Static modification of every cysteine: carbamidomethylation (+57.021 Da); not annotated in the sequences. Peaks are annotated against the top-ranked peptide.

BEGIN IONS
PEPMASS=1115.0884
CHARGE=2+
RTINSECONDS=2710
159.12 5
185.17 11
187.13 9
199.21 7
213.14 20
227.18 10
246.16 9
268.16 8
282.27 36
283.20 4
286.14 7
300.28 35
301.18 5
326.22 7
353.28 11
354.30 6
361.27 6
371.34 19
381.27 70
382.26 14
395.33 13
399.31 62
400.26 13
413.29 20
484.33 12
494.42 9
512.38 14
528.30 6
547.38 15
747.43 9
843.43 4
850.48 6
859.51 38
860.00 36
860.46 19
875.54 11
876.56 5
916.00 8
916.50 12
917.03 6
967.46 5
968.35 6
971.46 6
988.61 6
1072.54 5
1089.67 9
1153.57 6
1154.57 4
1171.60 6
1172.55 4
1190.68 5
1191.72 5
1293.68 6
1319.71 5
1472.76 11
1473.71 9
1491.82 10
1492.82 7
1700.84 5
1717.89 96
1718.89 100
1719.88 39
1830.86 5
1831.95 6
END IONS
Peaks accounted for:
246.16,y2 +VK
361.27,y3 +D
547.38,y4 +W
747.43,y6 +TV
875.54,y7 +Q
988.61,y8 +L
1089.67,y9 +T
1190.68,y10 +T
1319.71,y11 +E
1491.82,y13 +GD
1717.89,y15 +PE
859.51,y15^2
1830.86,y16 +I
916.00,y16^2
213.14,b2 +IV
300.28,b3 +S
399.31,b4 +V
512.38,b5 +I
1072.54,y9-17
1700.84,y15-17
850.48,y15-18^2
282.27,b3-18
381.27,b4-18
494.42,b5-18
185.17,a2
371.34,a4
484.33,a5
159.12,imm W
382.26,b4-18+i
400.26,b4+i
876.56,y7+i
1191.72,y10+i
1492.82,y13+i
1718.89,y15+i
1831.95,y16+i
Assignment: IVSVIPEGDETTLQTVWDVK - high
Molecular formula: C100H161N23O34; Precursor error: +2.1 ppm; Cleavages seen: 14 of 19; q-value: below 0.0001; Organism: Nitrosopumilus maritimus

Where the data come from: Source organism: Nitrosopumilus maritimus SCM1. The sample: strain: SCM1; material: whole cells; medium: trace metal clean medium with 1 mM ammonia. For digestion, trypsin was used. Instrument = Orbitrap Fusion. MS2 resolution: low (0.5 m/z tolerance).